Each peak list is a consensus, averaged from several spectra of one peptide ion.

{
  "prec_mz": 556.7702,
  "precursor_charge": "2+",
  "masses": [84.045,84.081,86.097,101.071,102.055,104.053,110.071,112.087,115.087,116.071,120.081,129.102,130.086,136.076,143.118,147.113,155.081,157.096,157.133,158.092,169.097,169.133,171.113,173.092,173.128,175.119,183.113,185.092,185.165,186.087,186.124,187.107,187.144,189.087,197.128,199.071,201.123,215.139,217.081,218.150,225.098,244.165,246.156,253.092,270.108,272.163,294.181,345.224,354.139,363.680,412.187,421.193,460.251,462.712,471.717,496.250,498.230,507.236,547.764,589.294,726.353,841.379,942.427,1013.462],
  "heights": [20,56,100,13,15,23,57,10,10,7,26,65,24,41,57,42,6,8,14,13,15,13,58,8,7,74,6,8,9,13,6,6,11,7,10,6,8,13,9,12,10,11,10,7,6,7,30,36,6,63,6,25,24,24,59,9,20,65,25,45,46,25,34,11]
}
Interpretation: VATDHEDVAR
P(correct): 99%
Mods: none
Formula: C45H73N15O18
Theoretical neutral mass: 1111.5258 Da
Intensity explained: 60%
Source protein: 3-deoxy-manno-octulosonate cytidylyltransferase (kdsB, P04951)
Position in protein: 47-56
Species: Escherichia coli
Peaks accounted for: Imm-E-H2O 84.045 | Imm-E 102.055 | Imm-H 110.071 | Imm-R-NH3 112.087 | a2 143.118 | int AT-H2O 155.081 | y1-NH3 158.092 | b2 171.113 | int AT 173.092 | y1 175.119 | int TD-CO 189.087 | int TD-H2O 199.071 | int TD 217.081 | int DH-CO 225.098 | a3 244.165 | y2 246.156 | int DH 253.092 | b3 272.163 | y3 345.224 | int TDH 354.139 | y6++ 363.680 | y7-H2O++ 412.187 | y7++ 421.193 | y4 460.251 | y8-H2O++ 462.712 | y8++ 471.717 | y9-H2O++ 498.230 | y9++ 507.236 | precursor-H2O++ 547.764 | y5 589.294 | y6 726.353 | y7 841.379 | y8 942.427 | y9 1013.462

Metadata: The sample under study is from Escherichia coli. Fragmentation method: HCD.